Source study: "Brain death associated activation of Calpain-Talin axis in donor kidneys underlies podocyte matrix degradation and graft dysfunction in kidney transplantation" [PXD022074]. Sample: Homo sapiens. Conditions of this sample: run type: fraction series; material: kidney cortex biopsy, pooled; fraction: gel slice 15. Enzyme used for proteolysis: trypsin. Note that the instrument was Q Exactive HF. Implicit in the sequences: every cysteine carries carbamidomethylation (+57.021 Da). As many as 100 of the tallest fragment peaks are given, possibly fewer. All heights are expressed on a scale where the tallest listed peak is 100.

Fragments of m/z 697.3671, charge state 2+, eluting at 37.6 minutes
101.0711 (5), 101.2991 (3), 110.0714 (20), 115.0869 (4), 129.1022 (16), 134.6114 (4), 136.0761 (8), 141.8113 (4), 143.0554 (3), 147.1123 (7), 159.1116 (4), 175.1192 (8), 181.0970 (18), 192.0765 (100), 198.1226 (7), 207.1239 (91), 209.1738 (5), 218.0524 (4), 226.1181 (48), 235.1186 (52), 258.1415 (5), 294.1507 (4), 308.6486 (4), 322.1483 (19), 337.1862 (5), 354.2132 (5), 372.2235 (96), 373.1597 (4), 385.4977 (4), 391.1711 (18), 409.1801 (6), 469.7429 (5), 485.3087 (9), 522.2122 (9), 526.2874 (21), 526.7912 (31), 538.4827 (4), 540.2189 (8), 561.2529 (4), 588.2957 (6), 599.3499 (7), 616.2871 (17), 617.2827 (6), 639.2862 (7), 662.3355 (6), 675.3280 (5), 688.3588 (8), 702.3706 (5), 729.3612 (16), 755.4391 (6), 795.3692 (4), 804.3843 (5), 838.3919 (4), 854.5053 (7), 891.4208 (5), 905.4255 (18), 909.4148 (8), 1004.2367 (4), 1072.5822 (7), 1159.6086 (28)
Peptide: [Delta:H(2)C(2)]-AHSSMVGVNLPQK (confidence 85%) or none of these (confidence 15%)
Precursor error: +0.9 ppm; Share of listed intensity explained: 60%; Bonds covered: 9 of 12; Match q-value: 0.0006; Protein's organism: Homo sapiens; Measured neutral mass: 1392.720 Da
Ions assigned:
- 147.1123: y1
- 372.2235: y3
- 485.3087: y4
- 599.3499: y5
- 755.4391: y7
- 854.5053: y8
- 1072.5822: y10
- 1159.6086: y11
- 235.1186: b2
- 322.1483: b3
- 409.1801: b4
- 540.2189: b5
- 639.2862: b6
- 795.3692: b8
- 909.4148: b9
- 129.1022: y1-H2O
- 258.1415: y2-NH3
- 354.2132: y3-H2O
- 391.1711: b4-H2O
- 522.2122: b5-H2O
- 891.4208: b9-H2O
- 207.1239: a2
- 294.1507: a3
- 688.3588: precursor-H2O²⁺
- 198.1226: int PQ-CO
- 226.1181: int PQ
- 101.0711: immonium Q
- 110.0714: immonium H